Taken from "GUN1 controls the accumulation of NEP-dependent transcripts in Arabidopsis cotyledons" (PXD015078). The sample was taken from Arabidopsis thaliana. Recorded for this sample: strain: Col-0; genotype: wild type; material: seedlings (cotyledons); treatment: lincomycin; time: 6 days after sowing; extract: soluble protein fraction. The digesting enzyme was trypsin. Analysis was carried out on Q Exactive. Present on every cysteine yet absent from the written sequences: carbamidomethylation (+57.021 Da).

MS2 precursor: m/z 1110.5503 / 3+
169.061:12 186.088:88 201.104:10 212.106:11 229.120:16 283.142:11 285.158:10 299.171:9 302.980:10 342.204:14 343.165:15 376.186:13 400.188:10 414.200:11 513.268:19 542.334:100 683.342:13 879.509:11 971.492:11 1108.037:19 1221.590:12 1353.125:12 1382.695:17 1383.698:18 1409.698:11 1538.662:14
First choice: GQVDLLDFIDWSGVECLNQSSSHSLPNALK
Assignment confidence: 0.90
Could also be: none in contention
Modifications: only the fixed ones; Theoretical neutral mass: 3328.6034 Da; Mass error: +7.7 ppm; Bonds covered: 8 of 29; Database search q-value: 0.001; Protein match: PITH domain-containing protein At3g04780 (At3g04780, Q9SQZ9); Position in protein: 12-41; Organism: Arabidopsis thaliana; Residues the ladder does not order: G1-Q2, L6-F8, I9-L17, N18-S22, H23-L25, P26-K30
Matched peaks: 169.061 b2-NH3, 186.088 b2, 212.106 internal PN, 229.120 internal DL, 283.142 internal PNA, 285.158 b3, 299.171 internal NAL, 342.204 internal DLL, 343.165 internal QVD, 376.186 internal LDF, 400.188 b4, 513.268 b5, 542.334 y5, 683.342 y13-NH3^2+, 879.509 y8, 1221.590 y22^2+, 1382.695 y13, 1383.698 y13 isotope